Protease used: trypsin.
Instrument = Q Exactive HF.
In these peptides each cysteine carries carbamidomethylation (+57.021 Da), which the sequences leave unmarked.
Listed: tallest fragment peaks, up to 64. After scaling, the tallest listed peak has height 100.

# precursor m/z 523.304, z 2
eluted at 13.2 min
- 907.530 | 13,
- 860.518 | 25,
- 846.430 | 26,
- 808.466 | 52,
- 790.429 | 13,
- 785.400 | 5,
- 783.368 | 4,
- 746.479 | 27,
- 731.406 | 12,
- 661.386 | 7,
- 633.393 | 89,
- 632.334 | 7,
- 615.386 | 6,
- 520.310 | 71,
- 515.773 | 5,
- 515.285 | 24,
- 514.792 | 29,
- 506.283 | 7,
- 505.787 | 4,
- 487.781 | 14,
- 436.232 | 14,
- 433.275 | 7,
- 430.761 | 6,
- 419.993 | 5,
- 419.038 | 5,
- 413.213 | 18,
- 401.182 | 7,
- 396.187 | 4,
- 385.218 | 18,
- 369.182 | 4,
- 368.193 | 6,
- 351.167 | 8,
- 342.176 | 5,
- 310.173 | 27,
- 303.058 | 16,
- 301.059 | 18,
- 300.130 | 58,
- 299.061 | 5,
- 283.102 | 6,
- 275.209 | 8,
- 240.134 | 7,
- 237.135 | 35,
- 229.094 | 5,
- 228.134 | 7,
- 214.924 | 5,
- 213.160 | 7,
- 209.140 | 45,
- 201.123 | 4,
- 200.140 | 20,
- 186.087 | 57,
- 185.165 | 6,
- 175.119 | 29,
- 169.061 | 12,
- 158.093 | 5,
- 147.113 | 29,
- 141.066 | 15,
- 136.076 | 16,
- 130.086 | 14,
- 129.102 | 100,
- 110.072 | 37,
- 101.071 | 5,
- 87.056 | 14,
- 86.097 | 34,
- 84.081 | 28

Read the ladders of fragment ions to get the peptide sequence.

The uncharged mass of the precursor at m/z 523.304 (2+) is 1044.593 Da.

With water plus a proton (19.018) as the starting point, the y ladder from the C-terminus reads:
y1 147.113: +128.095 = K
y2 275.209: +128.096 = K
y4 433.275: +158.066 = a mass that would fit A + S, or G + T
y5 520.310: +87.035 = S
y6 633.393: +113.083 = L/I
y7 746.479: +113.086 = L/I
y8 860.518: +114.039 = N
Remainder from the last y ion to MH+: 185.08 = a mass that would fit A + N, or G + Q

b ions: N-terminus first, starting mass one proton (1.007):
b2 186.087: +185.080 = a mass that would fit A + N, or G + Q
b3 300.130: +114.043 = N
b4 413.213: +113.083 = L/I

Putting the steps together: [185.080 Da]NLLS[158.066 Da]KK. This is not a full sequence. Read L as L or I.

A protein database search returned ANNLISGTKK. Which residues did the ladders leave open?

AN accounts for the 185.080 gap (calc. 185.080).
GT accounts for the 158.066 gap (calc. 158.069).
Peptide mass: 1044.593 Da (calculated).

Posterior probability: 99%
Fragment ions: immonium K-NH3 84.081; immonium L/I 86.097; immonium N 87.056; y1-H2O 129.102; y1-NH3 130.086; y1 147.113; a2 158.093; b2-NH3 169.061; b2 186.087; int NL-CO 200.140; int IS 201.123; int NL 228.134; int NN 229.094; y2 275.209; b3-NH3 283.102; b3 300.130; int NNL 342.176; a4 385.218; b4-NH3 396.187; b4 413.213; y8++ 430.761; y4 433.275; y9++ 487.781; precursor-NH3++ 514.792; y5 520.310; y6-H2O 615.386; y6 633.393; y7 746.479; y8 860.518